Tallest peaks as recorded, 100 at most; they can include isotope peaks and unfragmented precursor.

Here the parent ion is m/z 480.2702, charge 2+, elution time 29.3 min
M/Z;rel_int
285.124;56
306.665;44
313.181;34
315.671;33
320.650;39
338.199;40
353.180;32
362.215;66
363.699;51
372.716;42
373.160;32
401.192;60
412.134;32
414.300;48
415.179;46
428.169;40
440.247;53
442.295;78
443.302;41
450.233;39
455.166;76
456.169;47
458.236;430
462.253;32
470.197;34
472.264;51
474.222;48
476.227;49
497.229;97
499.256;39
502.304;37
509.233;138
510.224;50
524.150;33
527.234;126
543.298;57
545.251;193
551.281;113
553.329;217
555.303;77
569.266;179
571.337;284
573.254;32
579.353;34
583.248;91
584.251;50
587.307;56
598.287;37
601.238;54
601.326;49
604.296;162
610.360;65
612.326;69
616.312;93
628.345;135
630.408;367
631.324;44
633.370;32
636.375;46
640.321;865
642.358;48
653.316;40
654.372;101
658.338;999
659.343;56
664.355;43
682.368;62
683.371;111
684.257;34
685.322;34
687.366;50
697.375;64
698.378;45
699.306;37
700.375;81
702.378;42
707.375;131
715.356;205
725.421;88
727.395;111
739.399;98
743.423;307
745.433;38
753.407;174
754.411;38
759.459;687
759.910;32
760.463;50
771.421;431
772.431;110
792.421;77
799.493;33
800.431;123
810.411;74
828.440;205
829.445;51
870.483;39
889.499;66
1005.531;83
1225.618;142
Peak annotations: 442.295 int(KSLI), 443.302 int(KSLI) isotope, 474.222 int(EEKS), 527.234 b5-H2O, 545.251 b5, 630.408 y6, 640.321 b6-H2O, 658.338 b6, 659.343 b6 isotope, 743.423 a7, 753.407 b7-H2O, 754.411 b7-H2O isotope, 759.459 y7, 760.463 y7 isotope, 771.421 b7, 772.431 b7 isotope, 810.411 b8-H2O, 828.440 b8, 829.445 b8 isotope, 870.483 y8-H2O
Ranked matches:
1. AEEKSLIGL, 99%
Modified residues: none
Molecular formula: C42H74N10O15
Theoretical neutral mass: 958.5335 Da
Precursor mass error: -8.0 ppm
Bonds covered: 6 of 8
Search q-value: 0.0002
Protein match: UNC93-like protein MFSD11 (MFSD11, O43934)
Organism: Homo sapiens
Precursor neutral mass: 958.526 Da

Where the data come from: Biological source: Homo sapiens. Experimental condition: material: pleural effusion cells; clinical group: epithelioid malignant pleural mesothelioma; extract: HLA class I peptides (W6/32 immunoprecipitation). Protease: none. What were the spectra measured on? Bruker Daltonics timsTOF series.